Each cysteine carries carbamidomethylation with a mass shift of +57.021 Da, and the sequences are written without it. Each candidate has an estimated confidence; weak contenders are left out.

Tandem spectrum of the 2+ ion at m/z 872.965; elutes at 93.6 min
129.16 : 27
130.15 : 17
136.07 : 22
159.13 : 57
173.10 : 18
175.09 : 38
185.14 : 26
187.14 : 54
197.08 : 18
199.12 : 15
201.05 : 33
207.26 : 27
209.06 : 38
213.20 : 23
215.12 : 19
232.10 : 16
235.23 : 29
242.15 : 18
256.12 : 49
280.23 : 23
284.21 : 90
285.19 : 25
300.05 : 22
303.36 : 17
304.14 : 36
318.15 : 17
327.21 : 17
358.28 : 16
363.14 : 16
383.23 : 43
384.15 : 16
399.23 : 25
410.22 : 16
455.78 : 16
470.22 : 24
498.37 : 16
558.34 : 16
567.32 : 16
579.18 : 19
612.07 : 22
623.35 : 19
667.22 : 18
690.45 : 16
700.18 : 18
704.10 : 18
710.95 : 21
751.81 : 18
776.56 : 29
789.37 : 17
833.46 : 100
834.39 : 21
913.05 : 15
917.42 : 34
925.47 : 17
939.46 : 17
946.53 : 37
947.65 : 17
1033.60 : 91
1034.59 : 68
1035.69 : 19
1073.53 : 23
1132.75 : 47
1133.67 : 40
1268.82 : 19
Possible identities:
#1 TLDPWVSLGTAAAVTSR, 0.99
Modifications: none | Molecular formula: C77H125N21O25 | Monoisotopic mass: 1743.9155 Da | Bonds covered: 8 of 16 | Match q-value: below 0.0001 | Measured neutral mass: 1743.915 Da | Residues whose order the peaks leave open: T1-L2, D3-W5, T10-V14, T15-S16
Peaks accounted for: imm W = 159.13 | y1 = 175.09 | a2 = 187.14 | b2-H2O = 197.08 | b2 = 215.12 | y3 = 363.14 | a4 = 399.23 | y8 = 776.56 | y9 = 833.46 | y9 iso1 = 834.39 | y10 = 946.53 | y10 iso1 = 947.65 | y11 = 1033.60 | y11 iso1 = 1034.59 | y12 = 1132.75 | y12 iso1 = 1133.67

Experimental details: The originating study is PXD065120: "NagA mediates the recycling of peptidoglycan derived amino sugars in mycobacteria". organism=Mycolicibacterium smegmatis. Conditions of this sample: material: whole cells; medium: Middlebrook 7H9; time: mid-exponential phase (OD600 0.8); genotype: nagA deletion mutant. Protease for the digest: trypsin. Instrument used: Orbitrap Fusion. MS2 resolution: low (0.5 m/z tolerance).